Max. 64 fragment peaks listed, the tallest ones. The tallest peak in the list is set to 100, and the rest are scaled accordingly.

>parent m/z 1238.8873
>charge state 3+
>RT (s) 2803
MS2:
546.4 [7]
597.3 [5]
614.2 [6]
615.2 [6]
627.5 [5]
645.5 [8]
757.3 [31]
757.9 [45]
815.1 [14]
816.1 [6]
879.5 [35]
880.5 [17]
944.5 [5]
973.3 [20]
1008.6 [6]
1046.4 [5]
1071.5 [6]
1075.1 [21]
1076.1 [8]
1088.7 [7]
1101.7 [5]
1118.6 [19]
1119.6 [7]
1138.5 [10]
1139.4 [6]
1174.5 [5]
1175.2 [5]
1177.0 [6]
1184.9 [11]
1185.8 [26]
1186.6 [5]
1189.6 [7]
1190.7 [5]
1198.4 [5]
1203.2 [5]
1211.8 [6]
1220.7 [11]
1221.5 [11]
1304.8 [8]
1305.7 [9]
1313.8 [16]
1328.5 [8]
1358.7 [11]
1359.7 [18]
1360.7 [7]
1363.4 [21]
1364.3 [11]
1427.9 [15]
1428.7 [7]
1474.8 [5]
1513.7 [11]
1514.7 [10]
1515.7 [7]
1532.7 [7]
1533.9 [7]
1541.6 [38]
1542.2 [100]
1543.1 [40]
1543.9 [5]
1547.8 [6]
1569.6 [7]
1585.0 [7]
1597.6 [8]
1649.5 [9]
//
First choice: QGSGSSQPMEVQEGYGFGSGDDPYSSAEPHVSGVKR with an M+1 precursor - probable
PTMs: none; Theoretical neutral mass: 3712.6336 Da; Matched intensity: 43%; Backbone bonds with an ion: 16 of 35; Species: Homo sapiens; Neutral mass: 3713.640 Da (M+1 peak); Order not shown by the fragments: Q1-S5, S6-Q7, P8-M9, Q12-E13, G14-Y15, S19-D21, P23-A27, P29-H30, S32-R36
Assigned peaks: 546.4 (y5); 645.5 (y6); 879.5 (y8); 1008.6 (y9); 1513.7 (y14); 757.3 (y14++); 815.1 (y15++); 944.5 (y18++); 973.3 (y19++); 1046.4 (y20++); 1075.1 (y21++); 1184.9 (y23++); 1313.8 (y25++); 1363.4 (y26++); 1427.9 (y27++); 1541.6 (y29++); 1649.5 (y31++); 1585.0 (b31++); 1304.8 (y25-H2O++); 614.2 (b7-H2O); 1071.5 (b11-NH3); 1198.4 (b12-H2O); 1328.5 (b13-NH3); 1547.8 (b15-H2O); 880.5 (y8 13C); 1514.7 (y14 13C)

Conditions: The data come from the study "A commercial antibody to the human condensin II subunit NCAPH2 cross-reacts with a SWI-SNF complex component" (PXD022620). Taxonomy: Homo sapiens. Sample conditions: extract: on-bead tryptic digest of immunoprecipitate; method: Orbitrap Fusion Lumos, 50 cm C18 column. The protease here was trypsin. Fragmentation type: CID. Fragments were measured at unit resolution, so match them within 0.5 m/z.